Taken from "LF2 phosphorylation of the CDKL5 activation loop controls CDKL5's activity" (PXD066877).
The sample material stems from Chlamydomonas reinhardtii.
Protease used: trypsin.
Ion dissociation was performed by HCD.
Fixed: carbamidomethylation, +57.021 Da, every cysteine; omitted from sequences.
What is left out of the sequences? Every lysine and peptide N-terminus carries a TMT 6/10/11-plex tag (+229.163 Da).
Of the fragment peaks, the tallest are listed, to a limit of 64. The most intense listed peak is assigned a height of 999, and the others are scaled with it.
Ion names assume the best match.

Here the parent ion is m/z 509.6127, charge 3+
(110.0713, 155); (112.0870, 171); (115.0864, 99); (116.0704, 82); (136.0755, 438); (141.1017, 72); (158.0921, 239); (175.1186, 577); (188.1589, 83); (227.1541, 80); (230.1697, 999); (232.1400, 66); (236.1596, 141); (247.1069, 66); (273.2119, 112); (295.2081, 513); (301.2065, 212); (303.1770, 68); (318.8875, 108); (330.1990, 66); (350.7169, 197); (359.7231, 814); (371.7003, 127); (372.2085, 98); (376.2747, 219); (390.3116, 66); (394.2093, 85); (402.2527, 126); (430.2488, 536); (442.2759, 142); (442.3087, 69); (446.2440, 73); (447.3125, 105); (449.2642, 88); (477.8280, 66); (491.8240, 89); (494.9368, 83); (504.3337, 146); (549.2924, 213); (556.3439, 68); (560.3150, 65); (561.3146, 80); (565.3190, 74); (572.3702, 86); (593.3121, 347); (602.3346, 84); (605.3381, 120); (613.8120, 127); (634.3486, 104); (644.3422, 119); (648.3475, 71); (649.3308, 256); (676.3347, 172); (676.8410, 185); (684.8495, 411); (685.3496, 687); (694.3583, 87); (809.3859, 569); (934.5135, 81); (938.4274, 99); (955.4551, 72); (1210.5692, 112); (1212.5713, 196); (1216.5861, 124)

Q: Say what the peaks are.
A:
175.1186 y1 +R
232.1400 y2 +G
359.7231 y4²⁺ +EK
934.5135 y6 +TD
549.2924 y7²⁺ +Y
613.8120 y8²⁺ +E
301.2065 b1 +A
430.2488 b2 +E
593.3121 b3 +Y
694.3583 b4 +T
809.3859 b5 +D
938.4274 b6 +E
648.3475 b7²⁺ +K
158.0921 y1-NH3
572.3702 y3-NH3
350.7169 y4-H2O²⁺
273.2119 a1
402.2527 a2
565.3190 a3
602.3346 int. DEK
112.0870 imm(R-NH3)
136.0755 imm(Y)
230.1697 intact tag

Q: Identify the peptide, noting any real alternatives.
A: AEYTDEKGR - 0.99

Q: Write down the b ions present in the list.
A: b1, b2, b3, b4, b5, b6 and b7.

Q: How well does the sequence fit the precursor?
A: The calculated m/z is 509.6120, so the error is +1.3 ppm.

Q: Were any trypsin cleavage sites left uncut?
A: 1 (after K7).

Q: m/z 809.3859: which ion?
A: m/z 809.3859 is b5: the first 5 residues (AEYTD), charge 1+.